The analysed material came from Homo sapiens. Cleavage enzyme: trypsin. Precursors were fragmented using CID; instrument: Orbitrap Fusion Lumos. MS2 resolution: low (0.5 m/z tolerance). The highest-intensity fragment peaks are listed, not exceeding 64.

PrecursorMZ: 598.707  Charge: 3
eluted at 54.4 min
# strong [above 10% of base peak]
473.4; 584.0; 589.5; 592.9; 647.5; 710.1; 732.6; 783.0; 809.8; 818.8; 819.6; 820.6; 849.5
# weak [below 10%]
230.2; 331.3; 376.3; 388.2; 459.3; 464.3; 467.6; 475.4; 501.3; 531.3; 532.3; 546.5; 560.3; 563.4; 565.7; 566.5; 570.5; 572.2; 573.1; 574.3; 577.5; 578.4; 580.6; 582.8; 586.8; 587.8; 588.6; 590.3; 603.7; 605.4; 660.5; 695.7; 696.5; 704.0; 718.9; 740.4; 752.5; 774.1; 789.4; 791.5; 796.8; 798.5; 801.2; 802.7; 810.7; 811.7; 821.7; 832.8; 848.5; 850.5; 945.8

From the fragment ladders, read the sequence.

The precursor m/z of 598.707 at charge 3+ translates to a neutral mass of 1793.099 Da.

Reading from the C-terminal end, the y series starts at water plus a proton (19.018):
y1 376.3: +357.3 = K(+229.16)
y2 475.4: +99.1 = V
y3 589.5: +114.1 = N
y5 849.5: +260.0 = a gap that may be E + M, or F + L/I, or L/I + M(+15.99), or P + Y (this step gives no order)
From the end of the y ladder to the whole peptide (MH+): 944.6 = a gap (residues unknown)

b ladder from the N-terminus, baseline proton = 1.007:
b1 331.3: +330.3 = T with the terminal +229.16
b3 501.3: +170.0 = a gap that may be A + V, or G + L/I (this step gives no order)
b4 588.6: +87.3 = S
b5 945.8: +357.2 = K(+229.16)

The steps fix [TMT6plex]-T[gap 170.0]SK[TMT6plex][gap 260.0]NVK[TMT6plex], where a mass stands for residues that they leave open.

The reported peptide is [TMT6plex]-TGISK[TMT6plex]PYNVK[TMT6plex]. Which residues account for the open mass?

170.0 = GI (calculated 170.106)
260.0 = PY (calculated 260.116)
Peptide mass: 1793.102 Da (calculated).

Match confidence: very high, 99%
Annotated peaks: b1 331.3, y1 376.3, b5 2+ or a3 473.4, y2 475.4, b3 501.3, b4 588.6, y3 589.5, precursor-H2O 3+ 592.9, y7 2+ 647.5, b8 2+ 660.5, y8 2+ 704.0, b9 2+ 710.1, y9 2+ 732.6, y5 849.5, y5 isotope 850.5, b5 945.8